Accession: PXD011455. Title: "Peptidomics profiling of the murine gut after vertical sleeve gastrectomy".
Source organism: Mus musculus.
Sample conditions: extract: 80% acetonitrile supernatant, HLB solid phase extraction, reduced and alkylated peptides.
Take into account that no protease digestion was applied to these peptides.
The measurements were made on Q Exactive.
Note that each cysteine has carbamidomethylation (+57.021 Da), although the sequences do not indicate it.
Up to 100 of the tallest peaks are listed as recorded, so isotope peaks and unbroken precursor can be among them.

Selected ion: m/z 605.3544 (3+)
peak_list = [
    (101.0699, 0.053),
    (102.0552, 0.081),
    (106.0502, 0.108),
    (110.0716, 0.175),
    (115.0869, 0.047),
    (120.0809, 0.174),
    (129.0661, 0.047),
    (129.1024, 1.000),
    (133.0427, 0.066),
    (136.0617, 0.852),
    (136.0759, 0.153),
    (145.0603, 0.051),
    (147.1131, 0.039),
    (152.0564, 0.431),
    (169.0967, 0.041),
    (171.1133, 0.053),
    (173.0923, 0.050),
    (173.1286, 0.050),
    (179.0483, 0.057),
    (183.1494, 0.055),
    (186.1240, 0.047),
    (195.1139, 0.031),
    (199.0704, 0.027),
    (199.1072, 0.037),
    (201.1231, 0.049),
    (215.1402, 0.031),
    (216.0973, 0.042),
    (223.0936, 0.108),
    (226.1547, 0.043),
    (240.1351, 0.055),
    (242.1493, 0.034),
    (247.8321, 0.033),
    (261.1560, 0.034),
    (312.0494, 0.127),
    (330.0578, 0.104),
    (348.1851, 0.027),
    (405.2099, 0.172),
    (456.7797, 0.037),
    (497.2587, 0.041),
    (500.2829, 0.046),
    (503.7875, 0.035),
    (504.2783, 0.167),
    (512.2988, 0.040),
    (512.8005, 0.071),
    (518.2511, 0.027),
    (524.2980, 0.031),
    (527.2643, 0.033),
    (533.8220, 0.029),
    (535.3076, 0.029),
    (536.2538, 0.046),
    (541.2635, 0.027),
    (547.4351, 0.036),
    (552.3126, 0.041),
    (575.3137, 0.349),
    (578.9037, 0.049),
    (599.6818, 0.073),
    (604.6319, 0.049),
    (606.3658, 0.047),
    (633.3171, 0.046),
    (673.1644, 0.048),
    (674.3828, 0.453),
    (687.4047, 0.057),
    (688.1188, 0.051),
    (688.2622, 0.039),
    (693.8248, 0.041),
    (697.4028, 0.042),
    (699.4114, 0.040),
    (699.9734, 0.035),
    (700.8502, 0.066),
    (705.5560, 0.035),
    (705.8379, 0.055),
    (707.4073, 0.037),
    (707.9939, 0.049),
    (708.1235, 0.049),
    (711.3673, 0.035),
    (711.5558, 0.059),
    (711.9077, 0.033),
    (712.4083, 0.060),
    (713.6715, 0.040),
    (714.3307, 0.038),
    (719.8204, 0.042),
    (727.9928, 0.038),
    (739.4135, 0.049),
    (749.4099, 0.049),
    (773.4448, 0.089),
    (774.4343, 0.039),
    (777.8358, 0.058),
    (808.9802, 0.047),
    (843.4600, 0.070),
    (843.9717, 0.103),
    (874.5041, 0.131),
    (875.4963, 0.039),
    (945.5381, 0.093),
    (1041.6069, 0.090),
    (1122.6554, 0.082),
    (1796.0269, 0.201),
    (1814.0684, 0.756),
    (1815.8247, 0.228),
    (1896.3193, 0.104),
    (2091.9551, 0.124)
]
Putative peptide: KSQGKVLQATVVAVGSGGK 98%
Formula: C78H140N24O25
Mass error: -0.4 ppm
Explained intensity: 30%
Observed mass: 1813.041 Da
Residues the ladder does not order: K1-Q8
Fragment matches:
101.0699  immonium Q
129.1024  y1-18
147.1131  y1
186.1240  y2-18
199.1072  b2-17
261.1560  y3
348.1851  y4
405.2099  y5
504.2783  y6
512.2988  b10-18^2+
575.3137  y7
599.6818  parent-17^3+
674.3828  y8
874.5041  y10
945.5381  y11
1041.6069  b10
1122.6554  b11-18